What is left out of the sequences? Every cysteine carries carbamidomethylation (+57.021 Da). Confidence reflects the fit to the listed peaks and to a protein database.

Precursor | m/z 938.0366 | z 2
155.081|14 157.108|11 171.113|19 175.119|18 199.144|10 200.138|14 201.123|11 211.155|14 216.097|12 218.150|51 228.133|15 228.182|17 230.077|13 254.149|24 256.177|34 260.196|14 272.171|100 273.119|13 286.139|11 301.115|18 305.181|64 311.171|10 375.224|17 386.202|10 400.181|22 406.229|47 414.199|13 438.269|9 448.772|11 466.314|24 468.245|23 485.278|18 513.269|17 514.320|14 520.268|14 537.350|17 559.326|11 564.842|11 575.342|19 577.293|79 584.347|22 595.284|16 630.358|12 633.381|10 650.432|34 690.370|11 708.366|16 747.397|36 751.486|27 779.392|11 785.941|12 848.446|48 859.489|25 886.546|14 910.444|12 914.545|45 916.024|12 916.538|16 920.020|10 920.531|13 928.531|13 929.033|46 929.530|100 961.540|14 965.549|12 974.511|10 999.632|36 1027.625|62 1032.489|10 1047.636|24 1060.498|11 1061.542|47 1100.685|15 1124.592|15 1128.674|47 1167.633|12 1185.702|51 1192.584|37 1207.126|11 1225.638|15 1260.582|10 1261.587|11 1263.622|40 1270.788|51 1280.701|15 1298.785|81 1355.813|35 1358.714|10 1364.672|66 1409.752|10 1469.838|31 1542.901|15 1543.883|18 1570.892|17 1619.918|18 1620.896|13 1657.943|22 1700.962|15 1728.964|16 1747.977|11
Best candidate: RVPIALTYITGIGNTSAK
Estimated confidence: 99%
Mods: none
Chemical formula: C84H143N23O25
Calculated mass: 1874.0625 Da
Backbone bonds with an ion: 15 of 17
Protein match: Small ribosomal subunit protein uS13 (rpsM, Q5LW34)
Order not fixed by the main ion series: R1-V2, P3-I4
Peak assignments:
y2-H2O	200.138
y2-NH3	201.123
internal NT	216.097
y2	218.150
internal GIG	228.133
a2	228.182
b2	256.177
internal GNT	273.119
y3	305.181
internal IGNT	386.202
y4	406.229
b4	466.314
b9^2	514.320
y5	520.268
b5	537.350
b10^2	564.842
y6	577.293
b11-H2O^2	584.347
b6	650.432
y7	690.370
y8	747.397
b7	751.486
b15^2	785.941
y9	848.446
a8	886.546
b8	914.545
prec-H2O^2	929.033
prec-NH3^2	929.530
y10	961.540
a9	999.632
b9	1027.625
a10	1100.685
y11	1124.592
b10	1128.674
b11	1185.702
y12	1225.638
a12	1270.788
b12	1298.785
b13	1355.813
y14	1409.752
b14	1469.838
a15	1542.901
b15	1570.892
y16	1619.918
b16	1657.943
y17-H2O	1700.962
b17	1728.964
Likely interfering peptide: VADNITAMSDGNLTVDLK, charge 2, m/z 938.97; its peaks: b2 171.113, y2 260.196, b3 286.139, y3 375.224, b4 400.181, b5 513.269, y5 575.342, y8 859.489, y9 974.511, y10 1061.542, y11 1192.584, y12 1263.622, y13 1364.672

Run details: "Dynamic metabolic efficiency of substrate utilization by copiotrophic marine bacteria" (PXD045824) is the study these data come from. Species listed for the study: Alteromonas macleodii and Ruegeria pomeroyi DSS-3. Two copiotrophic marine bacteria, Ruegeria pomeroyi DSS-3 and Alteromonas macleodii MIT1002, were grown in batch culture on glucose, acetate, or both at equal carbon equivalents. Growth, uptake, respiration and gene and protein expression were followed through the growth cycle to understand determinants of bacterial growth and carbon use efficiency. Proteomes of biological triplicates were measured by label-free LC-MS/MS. Conditions of this sample: strain: DSS-3; material: cells; medium: acetate. Proteins were proteolysed with trypsin. The experiment used Orbitrap Fusion as its mass spectrometer.